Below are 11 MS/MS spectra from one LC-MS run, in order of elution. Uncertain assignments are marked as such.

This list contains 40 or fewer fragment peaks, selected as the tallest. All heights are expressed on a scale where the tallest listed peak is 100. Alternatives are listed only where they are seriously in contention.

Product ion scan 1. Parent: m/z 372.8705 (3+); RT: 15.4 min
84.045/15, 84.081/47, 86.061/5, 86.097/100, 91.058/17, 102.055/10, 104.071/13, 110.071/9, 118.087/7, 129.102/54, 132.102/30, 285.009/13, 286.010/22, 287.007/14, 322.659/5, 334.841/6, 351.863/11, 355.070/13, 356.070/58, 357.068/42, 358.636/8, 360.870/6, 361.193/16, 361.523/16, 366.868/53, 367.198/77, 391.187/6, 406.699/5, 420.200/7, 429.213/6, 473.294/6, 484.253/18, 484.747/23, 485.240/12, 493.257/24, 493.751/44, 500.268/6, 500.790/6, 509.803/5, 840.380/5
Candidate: QEKDREAKL
Certainty: very low
Also possible: none found
Annotated peaks: 84.045 imm. E-H2O, 84.081 imm. K-NH3, 86.097 imm. L/I, 102.055 imm. E, 132.102 y1, 366.868 prec-H2O 3+, 367.198 prec-NH3 3+, 420.200 b7-H2O 2+, 429.213 b7 2+, 484.253 b8-H2O 2+, 484.747 b8-NH3 2+, 493.257 b8 2+, 840.380 b7-NH3

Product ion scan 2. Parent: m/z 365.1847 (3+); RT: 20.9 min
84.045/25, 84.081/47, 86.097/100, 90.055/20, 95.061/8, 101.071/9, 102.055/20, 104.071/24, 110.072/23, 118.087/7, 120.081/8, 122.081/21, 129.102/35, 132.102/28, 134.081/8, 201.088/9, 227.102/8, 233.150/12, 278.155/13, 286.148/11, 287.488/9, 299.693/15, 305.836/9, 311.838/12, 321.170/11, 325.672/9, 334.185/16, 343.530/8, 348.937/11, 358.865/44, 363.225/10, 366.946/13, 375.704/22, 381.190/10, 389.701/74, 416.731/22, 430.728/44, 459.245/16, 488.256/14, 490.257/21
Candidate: RELGHGQPEA
Certainty: fairly high
Also possible: none found
Annotated peaks: 84.045 imm. E-H2O, 86.097 imm. L/I, 90.055 y1, 101.071 imm. Q, 102.055 imm. E, 110.072 imm. H, 201.088 y2-H2O, 286.148 b2, 325.672 b6 2+, 381.190 b7-NH3 2+, 389.701 b7 2+

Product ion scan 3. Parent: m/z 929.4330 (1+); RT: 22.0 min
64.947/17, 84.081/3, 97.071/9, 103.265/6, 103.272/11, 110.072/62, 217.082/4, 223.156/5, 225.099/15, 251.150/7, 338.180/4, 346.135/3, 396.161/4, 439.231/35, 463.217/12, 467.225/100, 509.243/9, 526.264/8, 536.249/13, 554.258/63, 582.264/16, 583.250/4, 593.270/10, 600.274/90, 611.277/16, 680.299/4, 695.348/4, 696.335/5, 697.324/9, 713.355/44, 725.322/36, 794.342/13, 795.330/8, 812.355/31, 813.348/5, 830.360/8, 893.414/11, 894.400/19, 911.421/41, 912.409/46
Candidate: SEIHSGNSV
Certainty: high
Also possible: none found
Annotated peaks: 110.072 imm. H, 217.082 b2, 223.156 internal-IH-CO, 225.099 internal-HS, 251.150 internal-IH, 338.180 internal-IHS, 346.135 internal-SGNS, 396.161 internal-HSGN, 439.231 a4, 463.217 y5, 467.225 b4, 526.264 a5, 536.249 b5-H2O, 554.258 b5, 582.264 y6-H2O, 583.250 y6-NH3, 593.270 b6-H2O, 600.274 y6, 611.277 b6, 695.348 y7-H2O, 696.335 y7-NH3, 697.324 a7, 713.355 y7, 725.322 b7, 794.342 b8-H2O, 795.330 b8-NH3, 812.355 b8, 911.421 prec-H2O, 912.409 prec-NH3

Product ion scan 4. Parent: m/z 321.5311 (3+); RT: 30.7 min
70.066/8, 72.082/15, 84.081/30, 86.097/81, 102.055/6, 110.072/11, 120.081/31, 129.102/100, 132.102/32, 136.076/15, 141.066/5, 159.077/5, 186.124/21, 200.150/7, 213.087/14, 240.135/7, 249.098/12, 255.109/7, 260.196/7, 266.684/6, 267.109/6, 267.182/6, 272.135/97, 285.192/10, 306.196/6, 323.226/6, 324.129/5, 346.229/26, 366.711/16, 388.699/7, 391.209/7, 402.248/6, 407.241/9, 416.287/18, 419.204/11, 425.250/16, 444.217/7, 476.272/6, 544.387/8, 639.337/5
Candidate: RDFKGKVL
Certainty: high
Also possible: none found
Annotated peaks: 72.082 imm. V, 84.081 imm. K-NH3, 86.097 imm. L/I, 120.081 imm. F, 132.102 y1, 186.124 internal-KG, 255.109 b2-NH3, 272.135 b2, 285.192 internal-GKV, 346.229 y6 2+, 366.711 b6 2+, 391.209 a3, 407.241 b7-H2O 2+, 416.287 y4, 419.204 b3, 544.387 y5

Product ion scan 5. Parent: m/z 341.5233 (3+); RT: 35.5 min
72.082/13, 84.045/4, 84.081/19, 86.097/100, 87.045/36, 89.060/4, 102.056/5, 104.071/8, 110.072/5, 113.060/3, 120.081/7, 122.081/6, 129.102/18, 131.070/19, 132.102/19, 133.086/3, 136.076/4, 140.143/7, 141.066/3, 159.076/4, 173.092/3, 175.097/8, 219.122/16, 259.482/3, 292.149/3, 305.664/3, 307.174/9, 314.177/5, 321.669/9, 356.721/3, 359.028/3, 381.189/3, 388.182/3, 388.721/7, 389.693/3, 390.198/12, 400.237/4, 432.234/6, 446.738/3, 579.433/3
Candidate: KETKGM[Oxidation]ISL
Certainty: very low
Also possible: TGSIQGFLSI, very low
Different peptides fit this precursor.
Annotated peaks, assuming the first: 84.045 imm. E-H2O, 84.081 imm. K-NH3, 86.097 imm. L/I, 102.056 imm. E, 132.102 y1

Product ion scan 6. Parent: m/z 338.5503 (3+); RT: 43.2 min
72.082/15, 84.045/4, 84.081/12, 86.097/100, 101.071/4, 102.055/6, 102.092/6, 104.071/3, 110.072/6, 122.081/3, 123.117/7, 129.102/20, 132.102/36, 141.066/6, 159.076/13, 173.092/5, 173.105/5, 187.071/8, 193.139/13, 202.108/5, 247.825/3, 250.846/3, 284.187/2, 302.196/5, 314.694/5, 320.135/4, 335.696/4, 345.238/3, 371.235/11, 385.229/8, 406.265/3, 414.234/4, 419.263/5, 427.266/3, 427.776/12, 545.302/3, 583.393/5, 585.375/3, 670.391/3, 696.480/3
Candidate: GEKVKQVLL
Certainty: high
Also possible: none found
Annotated peaks: 72.082 imm. V, 84.045 imm. E-H2O, 84.081 imm. K-NH3, 86.097 imm. L/I, 101.071 imm. Q, 102.055 imm. E, 132.102 y1, 159.076 a2, 187.071 b2, 335.696 b6 2+, 385.229 b7 2+, 414.234 b4, 670.391 b6

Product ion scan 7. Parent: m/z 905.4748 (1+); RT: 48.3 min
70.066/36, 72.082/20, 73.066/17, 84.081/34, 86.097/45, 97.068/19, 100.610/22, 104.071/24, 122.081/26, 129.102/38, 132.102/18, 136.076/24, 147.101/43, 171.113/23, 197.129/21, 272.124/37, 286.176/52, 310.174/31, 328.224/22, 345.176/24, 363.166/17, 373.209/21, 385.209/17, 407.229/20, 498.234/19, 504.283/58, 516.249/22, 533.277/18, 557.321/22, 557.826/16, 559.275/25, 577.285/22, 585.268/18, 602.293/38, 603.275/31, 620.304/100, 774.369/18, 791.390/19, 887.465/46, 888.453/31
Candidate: KEFQSPGL
Certainty: fairly high
Also possible: none found
Annotated peaks: 70.066 imm. P, 84.081 imm. K-NH3, 86.097 imm. L/I, 132.102 y1, 171.113 y2-H2O, 286.176 y3, 363.166 internal-FQS, 373.209 y4, 516.249 b4-NH3, 533.277 b4, 602.293 b5-H2O, 603.275 b5-NH3, 620.304 b5, 774.369 b7, 887.465 prec-H2O, 888.453 prec-NH3

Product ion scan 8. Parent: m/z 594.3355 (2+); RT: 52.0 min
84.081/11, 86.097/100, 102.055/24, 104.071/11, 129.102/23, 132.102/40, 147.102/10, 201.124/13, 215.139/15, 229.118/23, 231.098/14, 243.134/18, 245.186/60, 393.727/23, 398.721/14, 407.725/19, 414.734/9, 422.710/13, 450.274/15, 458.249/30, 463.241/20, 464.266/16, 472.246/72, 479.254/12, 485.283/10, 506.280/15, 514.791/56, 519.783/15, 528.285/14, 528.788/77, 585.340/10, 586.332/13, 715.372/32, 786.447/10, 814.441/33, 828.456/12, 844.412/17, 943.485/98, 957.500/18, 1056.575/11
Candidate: REKATEVELL
Certainty: high
Also possible: none found
Annotated peaks: 84.081 imm. K-NH3, 86.097 imm. L/I, 102.055 imm. E, 132.102 y1, 201.124 internal-EV-CO, 215.139 internal-EL-CO, 229.118 internal-EV, 231.098 internal-TE, 243.134 internal-EL, 245.186 y2, 398.721 b7-H2O 2+, 407.725 b7 2+, 463.241 b8-H2O 2+, 472.246 b8 2+, 485.283 b4, 519.783 b9-H2O 2+, 528.788 b9 2+, 586.332 b5, 715.372 b6, 786.447 a7, 814.441 b7, 943.485 b8, 1056.575 b9

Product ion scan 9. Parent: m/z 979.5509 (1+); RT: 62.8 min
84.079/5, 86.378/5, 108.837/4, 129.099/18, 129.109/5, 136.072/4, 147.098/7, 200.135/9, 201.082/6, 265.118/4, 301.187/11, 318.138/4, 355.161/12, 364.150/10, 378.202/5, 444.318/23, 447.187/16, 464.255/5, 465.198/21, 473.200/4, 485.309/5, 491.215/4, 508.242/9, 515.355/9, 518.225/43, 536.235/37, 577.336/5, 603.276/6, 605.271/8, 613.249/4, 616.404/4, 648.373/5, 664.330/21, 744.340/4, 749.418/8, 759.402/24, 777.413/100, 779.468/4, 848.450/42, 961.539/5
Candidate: AEYTAKIAL
Certainty: high
Also possible: none found
Annotated peaks: 265.118 internal-YT, 301.187 internal-TAK, 364.150 b3, 444.318 y4, 447.187 b4-H2O, 465.198 b4, 508.242 a5, 515.355 y5, 518.225 b5-H2O, 536.235 b5, 616.404 y6, 664.330 b6, 749.418 a7, 759.402 b7-H2O, 777.413 b7, 779.468 y7, 848.450 b8, 961.539 prec-H2O

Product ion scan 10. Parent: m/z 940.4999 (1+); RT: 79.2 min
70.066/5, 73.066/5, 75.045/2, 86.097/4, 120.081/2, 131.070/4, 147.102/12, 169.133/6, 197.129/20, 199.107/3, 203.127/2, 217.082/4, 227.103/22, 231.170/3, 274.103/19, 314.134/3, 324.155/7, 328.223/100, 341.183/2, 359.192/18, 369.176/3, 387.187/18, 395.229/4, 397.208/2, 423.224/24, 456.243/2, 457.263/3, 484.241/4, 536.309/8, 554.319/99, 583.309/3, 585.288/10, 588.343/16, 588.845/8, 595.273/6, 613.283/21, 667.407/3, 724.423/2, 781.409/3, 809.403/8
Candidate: SEGLPEPVL
Certainty: high
Also possible: none found
Annotated peaks: 70.066 imm. P, 86.097 imm. L/I, 169.133 internal-PV-CO, 197.129 internal-PV, 199.107 internal-PE-CO, 217.082 b2, 227.103 internal-PE, 231.170 y2, 274.103 b3, 324.155 internal-PEP, 328.223 y3, 359.192 a4, 369.176 b4-H2O, 387.187 b4, 397.208 internal-EGLP, 423.224 internal-PEPV, 456.243 a5, 457.263 y4, 484.241 b5, 536.309 y5-H2O, 554.319 y5, 585.288 a6, 595.273 b6-H2O, 613.283 b6, 667.407 y6, 724.423 y7, 781.409 a8, 809.403 b8

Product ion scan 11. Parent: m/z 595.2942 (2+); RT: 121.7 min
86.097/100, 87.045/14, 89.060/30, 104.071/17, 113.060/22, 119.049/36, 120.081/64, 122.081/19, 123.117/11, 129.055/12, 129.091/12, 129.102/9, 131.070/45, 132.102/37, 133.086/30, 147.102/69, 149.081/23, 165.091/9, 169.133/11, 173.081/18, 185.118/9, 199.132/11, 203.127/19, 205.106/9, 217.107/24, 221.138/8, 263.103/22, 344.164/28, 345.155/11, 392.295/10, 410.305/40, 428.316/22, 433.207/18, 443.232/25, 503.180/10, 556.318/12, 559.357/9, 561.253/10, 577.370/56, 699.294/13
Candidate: [Gln->pyro-Glu]-QEFDPVM[Oxidation]VIL
Certainty: fairly high
Also possible: none found
Annotated peaks: 86.097 imm. L/I, 120.081 imm. F, 132.102 y1, 344.164 internal-PVM[Oxidation], 443.232 internal-PVM[Oxidation]V, 503.180 b4, 556.318 internal-PVM[Oxidation]VI, 699.294 b6

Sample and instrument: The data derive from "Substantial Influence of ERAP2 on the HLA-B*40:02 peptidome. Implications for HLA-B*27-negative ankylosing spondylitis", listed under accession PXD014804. The sample was obtained from Homo sapiens. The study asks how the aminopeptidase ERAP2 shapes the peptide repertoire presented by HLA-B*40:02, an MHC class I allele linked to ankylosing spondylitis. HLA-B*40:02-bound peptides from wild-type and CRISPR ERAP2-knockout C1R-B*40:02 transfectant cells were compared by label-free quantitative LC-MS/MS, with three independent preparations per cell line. Protease: none. For these measurements the instrument was Q Exactive and fragmentation was done by HCD.